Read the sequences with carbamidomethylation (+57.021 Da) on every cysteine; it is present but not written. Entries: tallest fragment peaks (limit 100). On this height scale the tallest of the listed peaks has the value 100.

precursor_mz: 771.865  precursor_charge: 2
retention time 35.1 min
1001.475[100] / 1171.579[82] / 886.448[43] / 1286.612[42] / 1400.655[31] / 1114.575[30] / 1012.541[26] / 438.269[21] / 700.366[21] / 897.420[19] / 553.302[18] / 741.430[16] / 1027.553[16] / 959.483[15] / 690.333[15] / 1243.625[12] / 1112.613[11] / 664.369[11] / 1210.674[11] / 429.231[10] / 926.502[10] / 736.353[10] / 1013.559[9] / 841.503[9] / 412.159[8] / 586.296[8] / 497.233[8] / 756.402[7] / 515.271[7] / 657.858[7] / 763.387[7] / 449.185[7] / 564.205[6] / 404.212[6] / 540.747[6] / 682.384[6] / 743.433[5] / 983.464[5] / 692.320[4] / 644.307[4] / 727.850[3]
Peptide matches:
#1 AANDGIDWFDYKK	99%
Elemental formula: C71H99N17O22 | Cleavages seen: 10 of 12 | Precursor neutral mass: 1541.715 Da | Specificity: one end was not made by the enzyme | Stretches of unproven order: Y11-K13
Peaks accounted for: 1001.475 y7 | 1171.579 y9 | 886.448 y6 | 1286.612 y10 | 1400.655 y11 | 1114.575 y8 | 438.269 y3 | 700.366 y5 | 553.302 y4 | 736.353 y12 2+ | 586.296 y9 2+ | 449.185 int DWF | 983.464 y7-H2O | 692.320 y11-NH3 2+

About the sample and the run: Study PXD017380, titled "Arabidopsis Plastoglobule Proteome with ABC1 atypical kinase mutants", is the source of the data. The biological material was derived from Arabidopsis thaliana. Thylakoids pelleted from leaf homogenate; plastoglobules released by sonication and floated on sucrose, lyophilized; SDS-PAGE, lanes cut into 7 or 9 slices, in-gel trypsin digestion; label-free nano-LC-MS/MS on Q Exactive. Experimental condition: strain: Col-0; time: 2.5 weeks growth; medium: soil, 16 hour photoperiod. Enzyme: trypsin. The experiment used Q Exactive as its mass spectrometer.